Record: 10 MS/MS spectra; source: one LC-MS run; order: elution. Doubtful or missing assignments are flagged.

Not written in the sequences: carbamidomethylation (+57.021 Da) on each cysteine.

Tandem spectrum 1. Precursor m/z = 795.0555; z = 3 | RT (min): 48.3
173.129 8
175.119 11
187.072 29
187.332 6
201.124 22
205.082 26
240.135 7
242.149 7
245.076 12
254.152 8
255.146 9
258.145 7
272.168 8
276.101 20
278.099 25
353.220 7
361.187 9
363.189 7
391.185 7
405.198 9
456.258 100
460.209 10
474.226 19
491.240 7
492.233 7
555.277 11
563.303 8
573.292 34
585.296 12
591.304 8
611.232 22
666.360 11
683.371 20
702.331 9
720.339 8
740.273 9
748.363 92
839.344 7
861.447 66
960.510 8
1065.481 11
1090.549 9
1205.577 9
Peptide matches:
1. EKGVTPAPPDDADEVIYEPSPR as its M+1 isotope | probable
Share of listed intensity explained: 59%
Peak labels: internal VT-CO = 173.129, y1 = 175.119, internal DA = 187.072, internal VT = 201.124, b2-H2O = 240.135, internal DE = 245.076, y2-NH3 = 255.146, b2 = 258.145, y2 = 272.168, y4 = 456.258, y5 = 585.296, internal PPDDAD = 611.232, b7 = 683.371, y6 = 748.363, y7 = 861.447, y8 = 960.510

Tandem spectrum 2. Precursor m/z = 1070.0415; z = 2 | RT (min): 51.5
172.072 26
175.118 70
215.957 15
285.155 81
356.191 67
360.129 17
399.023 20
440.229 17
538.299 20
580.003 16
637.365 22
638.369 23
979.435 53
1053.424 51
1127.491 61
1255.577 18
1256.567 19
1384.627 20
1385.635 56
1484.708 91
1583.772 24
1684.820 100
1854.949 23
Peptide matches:
1. NGIAVTVVEKYSETQESGAR as its M+1 isotope | probable
Share of listed intensity explained: 51%
Peak labels: b2 = 172.072, y1 = 175.118, b3 = 285.155, b4 = 356.191, b6-H2O = 538.299, b7-H2O = 637.365, b7-H2O M+1 = 638.369, y10 = 1127.491, y11 = 1255.577, y12 = 1384.627, y12 M+1 = 1385.635

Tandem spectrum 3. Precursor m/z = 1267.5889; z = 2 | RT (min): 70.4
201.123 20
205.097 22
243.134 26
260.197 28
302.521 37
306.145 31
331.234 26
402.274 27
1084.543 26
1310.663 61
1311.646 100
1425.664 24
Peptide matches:
1. VTGFLEEEGM(+15.99)NPESTTETYAAIK as its M+1 isotope | favoured
2. VTGFLEEEGM(+15.99)N(+0.98)PESTTETYAAIK | outside chance
Source protein: Glucose-6-phosphate dehydrogenase (zwf, A0ACD4BAP3)
Peak labels (top candidate): b2 = 201.123, internal GF = 205.097, internal LE = 243.134, y2 = 260.197, internal TGF = 306.145, y3 = 331.234, y4 = 402.274, y10 = 1084.543, y12 = 1310.663

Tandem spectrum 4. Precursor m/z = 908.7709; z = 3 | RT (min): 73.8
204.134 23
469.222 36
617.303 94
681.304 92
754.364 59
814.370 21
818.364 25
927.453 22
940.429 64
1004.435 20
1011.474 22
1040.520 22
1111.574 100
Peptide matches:
1. DGELRDQLLAHGTELAWHPDFM(+15.99)R as its M+1 isotope | probable
Share of listed intensity explained: 82%
Peak labels: y3 = 469.222, y5-CH4SO = 617.303, y5 = 681.304, y6-CH4SO = 754.364, b7 = 814.370, y6 = 818.364, b8 = 927.453, y7 = 1004.435, y8-CH4SO = 1011.474, b10 = 1111.574

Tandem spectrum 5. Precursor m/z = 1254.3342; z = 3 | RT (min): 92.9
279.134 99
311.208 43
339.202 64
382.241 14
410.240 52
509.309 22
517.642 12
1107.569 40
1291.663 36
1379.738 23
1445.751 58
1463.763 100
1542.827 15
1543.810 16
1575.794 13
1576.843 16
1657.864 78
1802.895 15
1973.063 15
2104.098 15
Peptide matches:
1. MQTTAPVHAAVALTAPGAIAVMPIQTSAGGEKPITVYP as its M+1 isotope | uncertain
Peak labels: y2 = 279.134, internal PIQ = 339.202, internal PGAIA = 410.240, internal PGAIAV = 509.309, b11 = 1107.569, b13 = 1291.663, b15-H2O = 1445.751, b15 = 1463.763, b16-H2O = 1542.827, b16-NH3 = 1543.810, b33-H2O++ = 1575.794, y16 = 1657.864

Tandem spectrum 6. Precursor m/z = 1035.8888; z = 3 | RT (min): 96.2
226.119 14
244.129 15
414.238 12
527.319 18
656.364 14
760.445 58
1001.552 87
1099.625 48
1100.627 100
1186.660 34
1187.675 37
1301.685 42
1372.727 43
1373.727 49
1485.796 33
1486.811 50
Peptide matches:
1. VADKIEAGM(+15.99)VYVNLVLADSPELPFGGVKR as its M+2 isotope | favoured
2. VADKIEAGM(+15.99)VYVN(+0.98)LVLADSPELPFGGVKR as its M+1 isotope | outside chance
Peak labels (top candidate): internal DK = 244.129, b4 = 414.238, b5 = 527.319, b6 = 656.364, y7 = 760.445, y10 = 1099.625, y10 M+1 = 1100.627, y11 = 1186.660, y12 = 1301.685, y13 = 1372.727, y13 M+1 = 1373.727, y14 = 1485.796, y14 M+1 = 1486.811

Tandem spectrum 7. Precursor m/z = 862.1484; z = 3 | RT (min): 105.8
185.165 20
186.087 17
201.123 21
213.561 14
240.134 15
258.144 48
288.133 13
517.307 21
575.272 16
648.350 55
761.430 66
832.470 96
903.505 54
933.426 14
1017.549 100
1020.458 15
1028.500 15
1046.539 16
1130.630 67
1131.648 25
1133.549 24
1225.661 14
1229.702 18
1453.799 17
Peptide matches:
1. IGSLGLLERENATVLNAALMQTLR as its M+1 isotope | probable
Share of listed intensity explained: 76%
Peak labels: internal NA = 186.087, internal SL = 201.123, b3-H2O = 240.134, b3 = 258.144, y4 = 517.307, y5 = 648.350, y6 = 761.430, y7 = 832.470, y8 = 903.505, y9 = 1017.549, y10 = 1130.630, y11 = 1229.702, b14 = 1453.799

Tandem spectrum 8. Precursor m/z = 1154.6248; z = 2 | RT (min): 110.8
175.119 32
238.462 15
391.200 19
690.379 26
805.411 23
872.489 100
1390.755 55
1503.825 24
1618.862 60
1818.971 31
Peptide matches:
1. KFDVSIDLFEQ(+0.98)LPAPYGLVR | probable
Error: +8.6 ppm; Share of listed intensity explained: 96%
Peak labels: y1 = 175.119, b3 = 391.200, b6 = 690.379, b7 = 805.411, y8 = 872.489, y12 = 1390.755, y13 = 1503.825, y14 = 1618.862, y16 = 1818.971

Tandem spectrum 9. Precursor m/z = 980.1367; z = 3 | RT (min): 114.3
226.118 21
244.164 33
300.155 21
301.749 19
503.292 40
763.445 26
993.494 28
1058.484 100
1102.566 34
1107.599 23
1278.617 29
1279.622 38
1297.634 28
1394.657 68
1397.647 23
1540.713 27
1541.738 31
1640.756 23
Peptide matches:
1. DLRTGQESGNPAAVFDGDLDDFISAGIR as its M+2 isotope | favoured
2. DLRTGQESGN(+0.98)PAAVFDGDLDDFISAGIR as its M+1 isotope | outside chance
Source protein: Peptide chain release factor 2 (prfB, A0ACD4BA32)
Peak labels (top candidate): y5 = 503.292, y7 = 763.445, y9 = 993.494, b10 = 1058.484, y12 = 1278.617, y12 M+1 = 1279.622, y14 = 1540.713, b16-H2O = 1640.756

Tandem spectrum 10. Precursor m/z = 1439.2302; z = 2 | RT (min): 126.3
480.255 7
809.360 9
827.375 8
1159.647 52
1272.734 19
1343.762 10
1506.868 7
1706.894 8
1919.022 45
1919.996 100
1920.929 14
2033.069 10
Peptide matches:
1. LIDEDGTTLPDEAYALPAADVLLAAYR as its M+1 isotope | uncertain
Peak labels: y4 = 480.255, b8-H2O = 827.375, y11 = 1159.647, y12 = 1272.734, y13 = 1343.762, y16 = 1706.894, y18 = 1919.022

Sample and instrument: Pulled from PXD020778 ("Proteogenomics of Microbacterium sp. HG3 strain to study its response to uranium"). Source organism: Microbacterium sp. Recorded for this sample: strain: HG3. The proteins had been digested by trypsin. Note that the instrument was Q Exactive HF.